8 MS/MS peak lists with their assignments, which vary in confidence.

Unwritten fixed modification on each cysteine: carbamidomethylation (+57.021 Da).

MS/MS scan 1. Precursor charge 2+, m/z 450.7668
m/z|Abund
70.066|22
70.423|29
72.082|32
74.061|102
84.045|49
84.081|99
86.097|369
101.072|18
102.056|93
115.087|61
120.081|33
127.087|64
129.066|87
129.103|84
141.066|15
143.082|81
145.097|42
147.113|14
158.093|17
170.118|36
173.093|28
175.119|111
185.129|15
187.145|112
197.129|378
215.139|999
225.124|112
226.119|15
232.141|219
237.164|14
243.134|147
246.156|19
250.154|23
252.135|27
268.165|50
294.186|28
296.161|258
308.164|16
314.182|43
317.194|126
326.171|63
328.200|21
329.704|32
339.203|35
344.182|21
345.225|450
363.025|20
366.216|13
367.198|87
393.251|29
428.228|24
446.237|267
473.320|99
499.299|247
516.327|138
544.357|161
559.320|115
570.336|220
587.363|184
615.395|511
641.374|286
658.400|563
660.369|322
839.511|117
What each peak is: 175.12 = y1; 232.14 = y2; 345.23 = y3; 516.33 = y4; 587.36 = y5; 294.19 = y5^2+; 658.40 = y6; 329.70 = y6^2+; 243.13 = b2; 158.09 = y1-17; 328.20 = y3-17; 499.30 = y4-17; 250.15 = y4-17^2+; 570.34 = y5-17; 641.37 = y6-17; 225.12 = b2-18; 296.16 = b3-18; 367.20 = b4-18; 102.06 = a1; 215.14 = a2; 115.09 = AA-28 internal; 143.08 = AA internal; 185.13 = IA internal; 314.18 = AAK[Carbamyl] internal; 84.05 = imm. E-18; 86.10 = imm. L/I
ID: EIAAK[Carbamyl]LGR (90%)
Modifications: carbamylation on K5; Calculated monoisotopic mass: 899.5189 Da

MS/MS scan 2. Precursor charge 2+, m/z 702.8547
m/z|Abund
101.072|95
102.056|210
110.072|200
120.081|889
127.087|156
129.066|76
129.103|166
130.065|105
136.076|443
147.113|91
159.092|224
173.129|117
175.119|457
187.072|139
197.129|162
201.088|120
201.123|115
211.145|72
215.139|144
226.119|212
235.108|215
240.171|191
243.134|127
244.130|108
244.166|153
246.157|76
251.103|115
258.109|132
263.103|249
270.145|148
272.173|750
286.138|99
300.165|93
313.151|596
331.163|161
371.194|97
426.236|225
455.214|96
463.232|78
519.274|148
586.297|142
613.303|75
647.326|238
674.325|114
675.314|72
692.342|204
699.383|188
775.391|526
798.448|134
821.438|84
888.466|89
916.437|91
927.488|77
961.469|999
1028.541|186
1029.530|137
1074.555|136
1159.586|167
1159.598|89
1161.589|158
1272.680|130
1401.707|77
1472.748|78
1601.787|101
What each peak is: 175.12 = y1; 246.16 = y2; 519.27 = y4; 647.33 = y5; 775.39 = y6; 961.47 = y7; 1074.56 = y8; 1161.59 = y9; 244.13 = b2; 331.16 = b3; 226.12 = b2-18; 313.15 = b3-18; 426.24 = b4-18; 101.07 = imm. Q; 159.09 = imm. W
ID: [Carbamyl]-SLSLWQQCLAR (85%)
Modifications: carbamylation on the N-terminus; Calculated monoisotopic mass: 1403.6980 Da

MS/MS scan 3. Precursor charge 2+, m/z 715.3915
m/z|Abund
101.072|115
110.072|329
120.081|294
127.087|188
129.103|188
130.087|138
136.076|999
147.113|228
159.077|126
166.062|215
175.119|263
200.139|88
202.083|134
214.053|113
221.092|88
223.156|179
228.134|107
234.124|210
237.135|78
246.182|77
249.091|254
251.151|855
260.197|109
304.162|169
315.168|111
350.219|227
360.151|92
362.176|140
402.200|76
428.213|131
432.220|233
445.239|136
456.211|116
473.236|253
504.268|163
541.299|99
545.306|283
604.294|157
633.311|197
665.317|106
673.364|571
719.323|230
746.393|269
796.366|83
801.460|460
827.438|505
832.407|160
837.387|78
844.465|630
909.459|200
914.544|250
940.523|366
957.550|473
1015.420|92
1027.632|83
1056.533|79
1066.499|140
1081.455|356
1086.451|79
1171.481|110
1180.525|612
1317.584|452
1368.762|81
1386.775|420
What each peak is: 175.12 = y1; 304.16 = y2; 432.22 = y3; 545.31 = y4; 673.36 = y5; 844.47 = y6; 957.55 = y7; 159.08 = b2; 360.15 = b4; 473.24 = b5; 827.44 = y6-17; 940.52 = y7-17; 456.21 = b5-17; 445.24 = a5; 315.17 = SNL internal; 402.20 = SSNL internal; 101.07 = imm. Q
ID: ASSNLIK[Carbamyl]QLQER (90%)
Modifications: carbamylation on K7; Calculated monoisotopic mass: 1428.7685 Da

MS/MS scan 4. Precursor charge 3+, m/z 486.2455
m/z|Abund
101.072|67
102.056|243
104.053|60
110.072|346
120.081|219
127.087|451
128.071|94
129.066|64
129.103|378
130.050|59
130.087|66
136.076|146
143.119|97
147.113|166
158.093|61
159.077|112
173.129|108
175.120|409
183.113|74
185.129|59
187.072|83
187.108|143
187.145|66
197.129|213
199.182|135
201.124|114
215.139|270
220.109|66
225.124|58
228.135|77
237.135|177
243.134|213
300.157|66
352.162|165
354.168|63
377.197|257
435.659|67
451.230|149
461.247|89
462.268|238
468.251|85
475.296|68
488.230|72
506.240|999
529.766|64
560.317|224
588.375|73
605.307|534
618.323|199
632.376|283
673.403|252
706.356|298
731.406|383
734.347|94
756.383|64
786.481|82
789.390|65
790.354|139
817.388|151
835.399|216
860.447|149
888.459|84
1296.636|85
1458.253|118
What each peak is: none made
ID: unassigned

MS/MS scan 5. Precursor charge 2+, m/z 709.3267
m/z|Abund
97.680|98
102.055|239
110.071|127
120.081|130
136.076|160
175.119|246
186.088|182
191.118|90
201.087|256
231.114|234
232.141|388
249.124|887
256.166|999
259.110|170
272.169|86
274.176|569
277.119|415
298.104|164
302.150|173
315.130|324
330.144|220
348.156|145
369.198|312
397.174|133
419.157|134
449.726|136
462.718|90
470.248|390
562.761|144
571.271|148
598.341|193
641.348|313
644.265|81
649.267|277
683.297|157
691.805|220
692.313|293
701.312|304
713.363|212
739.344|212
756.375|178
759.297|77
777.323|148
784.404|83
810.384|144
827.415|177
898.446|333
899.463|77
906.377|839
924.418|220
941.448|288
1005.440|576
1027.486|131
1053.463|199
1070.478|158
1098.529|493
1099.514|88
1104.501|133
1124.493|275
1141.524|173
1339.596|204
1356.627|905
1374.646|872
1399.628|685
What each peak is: 175.12 = y1; 232.14 = y2; 369.20 = y3; 470.25 = y4; 641.35 = y5; 756.38 = y6; 827.42 = y7; 941.45 = y8; 571.27 = y10^2+; 277.12 = b2; 348.16 = b3; 739.34 = y6-17; 810.38 = y7-17; 462.72 = y8-17^2+; 1053.46 = y9-17; 562.76 = y10-17^2+; 259.11 = b2-18; 330.14 = b3-18; 644.27 = b6-18; 759.30 = b7-18; 102.06 = a1; 249.12 = a2; 315.13 = AEN internal; 110.07 = imm. H; 120.08 = imm. F
ID: EFAENADK[Carbamyl]THGR (90%)
Modifications: carbamylation on K8; Calculated monoisotopic mass: 1416.6382 Da

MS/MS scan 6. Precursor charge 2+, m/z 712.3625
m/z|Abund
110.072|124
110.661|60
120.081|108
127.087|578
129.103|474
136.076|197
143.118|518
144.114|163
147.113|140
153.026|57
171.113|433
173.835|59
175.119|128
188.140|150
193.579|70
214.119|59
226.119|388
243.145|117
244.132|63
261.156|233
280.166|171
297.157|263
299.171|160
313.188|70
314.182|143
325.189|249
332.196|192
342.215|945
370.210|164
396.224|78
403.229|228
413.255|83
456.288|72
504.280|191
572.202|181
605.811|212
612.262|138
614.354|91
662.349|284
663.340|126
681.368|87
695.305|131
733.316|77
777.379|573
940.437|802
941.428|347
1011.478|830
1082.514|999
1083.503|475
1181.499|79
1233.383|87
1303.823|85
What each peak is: 147.11 = y1; 261.16 = y2; 332.20 = y3; 403.23 = y4; 504.28 = y5; 662.35 = y7; 777.38 = y8; 940.44 = y9; 1011.48 = y10; 1082.51 = y11; 171.11 = b2; 342.22 = b3; 413.26 = b4; 129.10 = y1-18; 243.15 = y2-18; 244.13 = y2-17; 314.18 = y3-18; 325.19 = b3-17; 396.22 = b4-17; 143.12 = a2; 136.08 = imm. Y
ID: AVK[Carbamyl]AAYDSATAANK (60%) or [Carbamyl]-AVKAAYDSATAANK (25%)

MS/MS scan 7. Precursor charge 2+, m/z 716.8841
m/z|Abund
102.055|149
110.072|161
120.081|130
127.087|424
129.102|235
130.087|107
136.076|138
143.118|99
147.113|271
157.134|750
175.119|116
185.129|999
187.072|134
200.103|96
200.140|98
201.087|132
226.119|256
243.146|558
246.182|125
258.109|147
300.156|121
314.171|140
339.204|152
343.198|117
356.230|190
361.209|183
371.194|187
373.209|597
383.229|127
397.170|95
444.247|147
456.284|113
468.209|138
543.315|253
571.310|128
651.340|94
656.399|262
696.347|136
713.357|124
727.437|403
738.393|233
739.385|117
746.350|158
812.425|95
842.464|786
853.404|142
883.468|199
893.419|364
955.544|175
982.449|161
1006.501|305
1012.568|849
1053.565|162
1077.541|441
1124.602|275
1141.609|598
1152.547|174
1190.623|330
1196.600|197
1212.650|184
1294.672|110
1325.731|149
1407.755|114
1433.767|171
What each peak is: 147.11 = y1; 373.21 = y3; 746.35 = y6; 893.42 = y7; 1006.50 = y8; 1077.54 = y9; 1190.62 = y10; 243.15 = b2; 356.23 = b3; 129.10 = y1-18; 130.09 = y1-17; 226.12 = b2-17; 339.20 = b3-17; 102.06 = imm. E; 120.08 = imm. F
ID: AK[Carbamyl]IALFCNVPEK (90%)
Modifications: carbamylation on K2; Calculated monoisotopic mass: 1431.7544 Da

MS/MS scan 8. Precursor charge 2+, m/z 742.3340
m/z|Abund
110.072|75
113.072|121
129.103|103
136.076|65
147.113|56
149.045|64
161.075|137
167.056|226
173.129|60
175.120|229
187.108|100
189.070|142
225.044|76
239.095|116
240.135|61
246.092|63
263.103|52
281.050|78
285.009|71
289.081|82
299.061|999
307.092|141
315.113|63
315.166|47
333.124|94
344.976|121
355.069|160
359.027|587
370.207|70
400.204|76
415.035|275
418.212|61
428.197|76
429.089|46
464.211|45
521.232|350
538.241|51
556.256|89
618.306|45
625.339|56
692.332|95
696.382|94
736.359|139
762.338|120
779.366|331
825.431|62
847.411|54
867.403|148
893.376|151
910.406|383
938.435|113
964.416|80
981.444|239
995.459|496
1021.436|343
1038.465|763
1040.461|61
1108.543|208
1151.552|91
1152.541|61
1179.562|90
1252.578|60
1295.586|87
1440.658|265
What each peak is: 175.12 = y1; 464.21 = y4; 521.23 = y5; 692.33 = y6; 779.37 = y7; 910.41 = y8; 981.44 = y9; 1038.47 = y10; 1151.55 = y11; 189.07 = b2; 246.09 = b3; 333.12 = b4; 762.34 = y7-17; 893.38 = y8-17; 964.42 = y9-17; 1021.44 = y10-17; 315.11 = b4-18; 428.20 = b5-18; 556.26 = b7-18; 161.08 = a2; 315.17 = GSLG internal
ID: GMGSLGAMSK[Carbamyl]GSSDR (90%)
Modifications: carbamylation on K10; Calculated monoisotopic mass: 1482.6555 Da

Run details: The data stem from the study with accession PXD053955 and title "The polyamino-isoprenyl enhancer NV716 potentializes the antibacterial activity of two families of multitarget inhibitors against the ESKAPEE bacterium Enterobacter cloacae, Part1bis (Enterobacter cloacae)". The biological material was derived from Enterobacter cloacae. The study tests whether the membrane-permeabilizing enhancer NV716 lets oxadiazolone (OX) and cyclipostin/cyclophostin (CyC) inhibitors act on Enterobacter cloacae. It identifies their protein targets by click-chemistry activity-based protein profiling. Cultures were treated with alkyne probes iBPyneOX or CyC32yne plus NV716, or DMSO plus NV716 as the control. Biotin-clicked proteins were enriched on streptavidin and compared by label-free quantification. Proteolysis was carried out with trypsin. The instrument used was Q Exactive Plus. Where isotope peaks gave a fragment's charge, it was converted to its singly charged m/z.